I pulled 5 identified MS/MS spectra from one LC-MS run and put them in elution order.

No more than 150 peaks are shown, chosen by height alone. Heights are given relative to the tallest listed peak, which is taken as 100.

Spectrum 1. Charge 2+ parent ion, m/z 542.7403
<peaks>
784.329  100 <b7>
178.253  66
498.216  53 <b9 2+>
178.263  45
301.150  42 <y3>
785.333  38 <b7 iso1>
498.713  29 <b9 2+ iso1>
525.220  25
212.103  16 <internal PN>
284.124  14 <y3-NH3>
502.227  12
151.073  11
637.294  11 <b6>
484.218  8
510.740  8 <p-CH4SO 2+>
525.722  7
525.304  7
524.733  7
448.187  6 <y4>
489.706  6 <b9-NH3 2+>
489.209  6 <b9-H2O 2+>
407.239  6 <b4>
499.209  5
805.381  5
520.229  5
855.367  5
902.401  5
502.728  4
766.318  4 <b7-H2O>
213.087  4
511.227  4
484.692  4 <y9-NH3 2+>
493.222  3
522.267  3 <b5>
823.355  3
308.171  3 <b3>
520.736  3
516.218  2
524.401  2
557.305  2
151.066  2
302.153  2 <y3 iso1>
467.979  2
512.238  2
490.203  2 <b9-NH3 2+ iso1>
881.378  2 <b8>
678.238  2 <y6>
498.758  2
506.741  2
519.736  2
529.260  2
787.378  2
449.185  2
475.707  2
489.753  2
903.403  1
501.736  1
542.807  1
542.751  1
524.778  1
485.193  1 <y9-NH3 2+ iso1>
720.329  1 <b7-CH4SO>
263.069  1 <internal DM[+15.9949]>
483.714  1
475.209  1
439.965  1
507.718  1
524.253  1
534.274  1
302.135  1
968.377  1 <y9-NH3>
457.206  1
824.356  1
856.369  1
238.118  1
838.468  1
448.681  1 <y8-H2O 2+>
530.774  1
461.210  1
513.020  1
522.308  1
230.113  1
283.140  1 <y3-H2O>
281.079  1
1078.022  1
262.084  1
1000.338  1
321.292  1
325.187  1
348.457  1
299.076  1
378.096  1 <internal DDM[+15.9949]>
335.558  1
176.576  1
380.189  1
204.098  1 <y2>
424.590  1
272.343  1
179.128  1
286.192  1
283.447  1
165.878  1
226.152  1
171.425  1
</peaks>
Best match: VAHVDDM[+15.9949]PNA
ID confidence: 99%
Alternative assignments: none
PTMs: oxidation on M7
Precursor mass error: +0.5 ppm
Explained intensity: 55%
Cleavages seen: 7 of 9

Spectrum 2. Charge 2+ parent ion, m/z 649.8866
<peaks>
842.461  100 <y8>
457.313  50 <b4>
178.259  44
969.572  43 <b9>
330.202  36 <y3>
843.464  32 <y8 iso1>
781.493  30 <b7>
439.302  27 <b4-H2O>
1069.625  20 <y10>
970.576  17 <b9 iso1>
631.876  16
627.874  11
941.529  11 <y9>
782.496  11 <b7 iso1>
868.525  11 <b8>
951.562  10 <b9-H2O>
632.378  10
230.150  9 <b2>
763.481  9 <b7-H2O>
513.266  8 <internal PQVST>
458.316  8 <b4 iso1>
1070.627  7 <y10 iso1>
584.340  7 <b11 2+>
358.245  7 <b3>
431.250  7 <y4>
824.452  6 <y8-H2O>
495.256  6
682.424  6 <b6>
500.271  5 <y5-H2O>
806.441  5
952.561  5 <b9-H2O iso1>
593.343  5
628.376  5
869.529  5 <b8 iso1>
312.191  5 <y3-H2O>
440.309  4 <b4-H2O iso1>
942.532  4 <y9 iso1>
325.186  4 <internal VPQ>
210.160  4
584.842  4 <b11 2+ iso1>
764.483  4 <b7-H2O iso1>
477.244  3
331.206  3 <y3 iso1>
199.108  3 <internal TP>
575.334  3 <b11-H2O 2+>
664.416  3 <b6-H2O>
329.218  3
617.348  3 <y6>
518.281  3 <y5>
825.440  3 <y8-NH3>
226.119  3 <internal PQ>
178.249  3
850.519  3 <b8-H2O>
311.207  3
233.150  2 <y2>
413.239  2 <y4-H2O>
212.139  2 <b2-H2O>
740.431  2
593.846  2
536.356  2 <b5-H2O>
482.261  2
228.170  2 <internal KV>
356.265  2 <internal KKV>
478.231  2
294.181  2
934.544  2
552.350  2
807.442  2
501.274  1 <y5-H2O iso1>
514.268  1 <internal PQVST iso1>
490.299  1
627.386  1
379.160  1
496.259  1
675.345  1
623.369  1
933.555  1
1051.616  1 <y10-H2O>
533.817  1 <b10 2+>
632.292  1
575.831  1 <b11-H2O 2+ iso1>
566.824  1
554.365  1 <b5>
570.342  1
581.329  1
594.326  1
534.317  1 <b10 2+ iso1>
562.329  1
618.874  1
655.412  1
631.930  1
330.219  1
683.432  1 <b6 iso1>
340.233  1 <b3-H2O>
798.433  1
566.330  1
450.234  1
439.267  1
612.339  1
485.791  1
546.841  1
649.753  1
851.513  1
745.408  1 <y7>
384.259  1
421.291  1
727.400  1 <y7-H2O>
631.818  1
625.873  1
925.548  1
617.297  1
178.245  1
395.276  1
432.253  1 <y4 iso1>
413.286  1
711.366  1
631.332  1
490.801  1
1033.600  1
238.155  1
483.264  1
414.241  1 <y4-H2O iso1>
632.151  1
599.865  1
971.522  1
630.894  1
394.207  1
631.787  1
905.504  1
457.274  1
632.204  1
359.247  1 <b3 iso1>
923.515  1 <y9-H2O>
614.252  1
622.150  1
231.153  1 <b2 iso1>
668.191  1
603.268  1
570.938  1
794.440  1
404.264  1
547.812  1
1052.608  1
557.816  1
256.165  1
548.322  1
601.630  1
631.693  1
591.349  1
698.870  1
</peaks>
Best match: TKKVPQVSTPTL
ID confidence: 99%
Alternative assignments: none
PTMs: none
Precursor mass error: -1.5 ppm
Explained intensity: 76%
Cleavages seen: 10 of 11

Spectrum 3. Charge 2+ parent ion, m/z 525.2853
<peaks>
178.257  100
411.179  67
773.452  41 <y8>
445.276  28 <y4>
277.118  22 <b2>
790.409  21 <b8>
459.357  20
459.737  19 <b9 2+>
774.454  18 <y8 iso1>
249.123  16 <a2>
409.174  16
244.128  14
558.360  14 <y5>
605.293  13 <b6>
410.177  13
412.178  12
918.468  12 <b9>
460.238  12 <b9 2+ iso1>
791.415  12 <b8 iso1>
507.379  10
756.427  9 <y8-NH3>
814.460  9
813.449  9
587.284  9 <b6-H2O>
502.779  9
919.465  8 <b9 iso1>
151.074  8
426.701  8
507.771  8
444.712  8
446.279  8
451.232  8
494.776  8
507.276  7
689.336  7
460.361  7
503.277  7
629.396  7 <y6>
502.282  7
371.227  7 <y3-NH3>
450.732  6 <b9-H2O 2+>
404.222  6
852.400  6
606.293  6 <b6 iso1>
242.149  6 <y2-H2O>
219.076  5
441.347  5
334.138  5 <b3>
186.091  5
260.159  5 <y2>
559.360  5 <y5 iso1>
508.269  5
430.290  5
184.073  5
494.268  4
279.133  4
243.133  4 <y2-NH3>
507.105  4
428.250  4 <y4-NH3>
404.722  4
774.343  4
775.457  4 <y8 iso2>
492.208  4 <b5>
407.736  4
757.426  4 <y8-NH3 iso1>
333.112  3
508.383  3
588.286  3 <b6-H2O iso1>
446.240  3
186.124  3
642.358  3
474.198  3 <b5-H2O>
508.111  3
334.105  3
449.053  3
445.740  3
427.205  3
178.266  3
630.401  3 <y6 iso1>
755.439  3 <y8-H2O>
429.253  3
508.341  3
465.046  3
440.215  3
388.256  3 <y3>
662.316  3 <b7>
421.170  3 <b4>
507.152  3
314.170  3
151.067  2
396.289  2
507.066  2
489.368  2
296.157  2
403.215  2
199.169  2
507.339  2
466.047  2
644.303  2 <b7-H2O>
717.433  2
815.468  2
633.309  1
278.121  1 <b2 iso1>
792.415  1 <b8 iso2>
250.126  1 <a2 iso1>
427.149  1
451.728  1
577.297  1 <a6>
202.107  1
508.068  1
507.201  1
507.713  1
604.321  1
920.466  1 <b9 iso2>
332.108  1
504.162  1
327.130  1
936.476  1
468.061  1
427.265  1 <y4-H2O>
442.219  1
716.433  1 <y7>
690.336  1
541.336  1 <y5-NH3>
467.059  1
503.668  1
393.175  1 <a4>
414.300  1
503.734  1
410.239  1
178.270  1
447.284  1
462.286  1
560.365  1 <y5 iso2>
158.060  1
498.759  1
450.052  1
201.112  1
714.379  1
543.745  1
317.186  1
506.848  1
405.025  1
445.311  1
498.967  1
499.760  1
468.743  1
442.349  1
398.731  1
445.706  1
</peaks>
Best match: FEGSALGKQL
ID confidence: 99%
Alternative assignments: none
PTMs: none
Precursor mass error: +0.7 ppm
Explained intensity: 39%
Cleavages seen: 8 of 9

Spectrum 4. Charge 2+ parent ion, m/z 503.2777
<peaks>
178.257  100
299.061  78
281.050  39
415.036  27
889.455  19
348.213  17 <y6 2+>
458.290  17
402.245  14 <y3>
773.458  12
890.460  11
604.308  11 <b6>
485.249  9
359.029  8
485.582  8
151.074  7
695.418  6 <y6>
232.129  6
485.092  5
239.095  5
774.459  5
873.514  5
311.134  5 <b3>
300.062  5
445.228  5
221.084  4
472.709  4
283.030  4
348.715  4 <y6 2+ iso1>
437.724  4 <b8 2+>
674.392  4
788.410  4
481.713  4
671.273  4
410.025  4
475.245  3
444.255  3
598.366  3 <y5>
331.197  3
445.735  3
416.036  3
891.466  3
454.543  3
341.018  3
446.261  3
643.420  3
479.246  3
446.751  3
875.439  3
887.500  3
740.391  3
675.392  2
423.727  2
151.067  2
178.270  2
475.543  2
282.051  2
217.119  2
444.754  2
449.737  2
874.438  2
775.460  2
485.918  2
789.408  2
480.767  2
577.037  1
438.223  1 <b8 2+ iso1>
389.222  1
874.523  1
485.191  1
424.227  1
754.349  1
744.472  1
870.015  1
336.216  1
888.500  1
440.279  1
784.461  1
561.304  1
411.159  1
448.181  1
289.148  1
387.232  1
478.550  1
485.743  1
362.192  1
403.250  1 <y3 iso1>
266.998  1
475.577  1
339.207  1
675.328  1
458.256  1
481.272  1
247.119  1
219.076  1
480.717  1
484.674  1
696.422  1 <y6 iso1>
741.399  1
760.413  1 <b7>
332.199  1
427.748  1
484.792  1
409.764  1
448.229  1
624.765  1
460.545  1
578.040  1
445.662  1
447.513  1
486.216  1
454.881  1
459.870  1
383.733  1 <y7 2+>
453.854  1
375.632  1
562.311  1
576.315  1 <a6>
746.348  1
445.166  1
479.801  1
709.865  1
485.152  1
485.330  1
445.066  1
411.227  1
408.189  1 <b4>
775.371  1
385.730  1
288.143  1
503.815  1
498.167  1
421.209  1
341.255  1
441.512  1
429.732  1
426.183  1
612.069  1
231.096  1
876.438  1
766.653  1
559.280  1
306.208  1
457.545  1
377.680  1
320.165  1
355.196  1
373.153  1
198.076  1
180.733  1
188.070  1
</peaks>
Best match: [-17.0265]-QQAPPVRNL
ID confidence: 90%
Alternative assignments: none
PTMs: cyclisation to pyroglutamate on the N-terminus
Precursor mass error: +0.5 ppm
Explained intensity: 12%
Cleavages seen: 6 of 8

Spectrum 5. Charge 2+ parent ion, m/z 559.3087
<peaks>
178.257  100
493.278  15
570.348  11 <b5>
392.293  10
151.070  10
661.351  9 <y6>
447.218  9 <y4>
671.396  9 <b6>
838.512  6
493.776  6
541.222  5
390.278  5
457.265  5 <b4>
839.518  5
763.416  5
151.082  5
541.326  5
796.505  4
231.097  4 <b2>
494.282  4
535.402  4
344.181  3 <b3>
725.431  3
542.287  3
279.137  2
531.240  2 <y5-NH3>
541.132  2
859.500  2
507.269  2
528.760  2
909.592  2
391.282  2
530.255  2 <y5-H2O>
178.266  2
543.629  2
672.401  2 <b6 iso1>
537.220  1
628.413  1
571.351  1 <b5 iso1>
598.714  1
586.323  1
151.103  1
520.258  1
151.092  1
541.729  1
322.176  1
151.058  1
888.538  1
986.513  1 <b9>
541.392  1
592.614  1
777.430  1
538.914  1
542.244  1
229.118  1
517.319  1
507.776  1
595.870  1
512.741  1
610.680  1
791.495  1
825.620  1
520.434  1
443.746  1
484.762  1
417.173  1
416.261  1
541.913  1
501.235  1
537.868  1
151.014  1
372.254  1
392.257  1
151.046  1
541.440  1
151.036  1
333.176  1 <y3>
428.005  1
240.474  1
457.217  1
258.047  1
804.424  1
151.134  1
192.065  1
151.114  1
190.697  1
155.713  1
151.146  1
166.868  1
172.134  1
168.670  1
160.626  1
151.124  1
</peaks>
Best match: TELILTNNSL
ID confidence: 99%
Alternative assignments: none
PTMs: none
Precursor mass error: +0.2 ppm
Explained intensity: 18%
Cleavages seen: 7 of 9

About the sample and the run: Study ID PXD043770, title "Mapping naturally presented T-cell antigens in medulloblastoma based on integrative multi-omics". Sample from Homo sapiens. Sample conditions: material: brain tumor tissue; clinical group: medulloblastoma; extract: HLA class I immunoprecipitation (W6/32). Digestion: none; peptides measured without protease treatment. How were the spectra acquired? On Orbitrap Fusion Lumos, using CID.